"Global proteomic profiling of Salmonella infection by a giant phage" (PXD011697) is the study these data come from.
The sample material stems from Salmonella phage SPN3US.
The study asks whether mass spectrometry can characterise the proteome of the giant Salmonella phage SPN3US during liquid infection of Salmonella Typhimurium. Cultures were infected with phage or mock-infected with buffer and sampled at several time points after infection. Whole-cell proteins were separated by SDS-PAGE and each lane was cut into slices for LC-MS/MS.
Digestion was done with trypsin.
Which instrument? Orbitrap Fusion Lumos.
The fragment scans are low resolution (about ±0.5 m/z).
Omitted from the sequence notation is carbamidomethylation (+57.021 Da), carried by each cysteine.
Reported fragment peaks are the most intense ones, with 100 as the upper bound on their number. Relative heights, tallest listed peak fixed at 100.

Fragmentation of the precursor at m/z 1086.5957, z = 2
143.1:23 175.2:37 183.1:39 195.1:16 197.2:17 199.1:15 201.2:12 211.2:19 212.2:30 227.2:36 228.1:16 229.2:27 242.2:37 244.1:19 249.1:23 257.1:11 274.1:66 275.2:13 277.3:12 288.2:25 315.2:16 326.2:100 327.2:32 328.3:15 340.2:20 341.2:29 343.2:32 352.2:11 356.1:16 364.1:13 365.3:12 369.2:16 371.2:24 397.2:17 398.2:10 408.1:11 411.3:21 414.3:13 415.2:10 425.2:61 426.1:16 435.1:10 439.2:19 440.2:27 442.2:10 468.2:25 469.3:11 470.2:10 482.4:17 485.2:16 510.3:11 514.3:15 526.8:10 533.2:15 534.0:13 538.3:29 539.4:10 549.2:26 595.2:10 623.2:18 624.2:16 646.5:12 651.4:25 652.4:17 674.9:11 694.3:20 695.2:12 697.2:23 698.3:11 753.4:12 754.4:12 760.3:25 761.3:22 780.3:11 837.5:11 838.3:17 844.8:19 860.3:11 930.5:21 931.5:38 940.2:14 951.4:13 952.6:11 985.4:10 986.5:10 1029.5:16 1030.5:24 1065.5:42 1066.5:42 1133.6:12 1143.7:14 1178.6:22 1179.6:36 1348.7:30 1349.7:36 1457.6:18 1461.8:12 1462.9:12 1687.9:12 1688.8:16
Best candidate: AAVENPELGLINNWLLHIR
Conf.: probable, 90%
Other candidates: -
Mods: none; Elemental formula: C99H158N28O27; Monoisotopic mass: 2171.1851 Da; Precursor error: -3.8 ppm; Matched intensity: 28%; Observed mass: 2171.177 Da; Order taken from the database: P6-E7
Assignments:
y1	175.2
y2	288.2
y3	425.2
y4	538.3
y5	651.4
y6	837.5
y7	951.4
y8	1065.5
y9	1178.6
y10(2+)	646.5
y11	1348.7
y11(2+)	674.9
y12	1461.8
y14	1687.9
b2	143.1
b3	242.2
b4	371.2
b5	485.2
b5-NH3	468.2
b7-NH3	694.3
a4	343.2
y3+i	426.1
y4+i	539.4
b7-NH3+i	695.2
y12+i	1462.9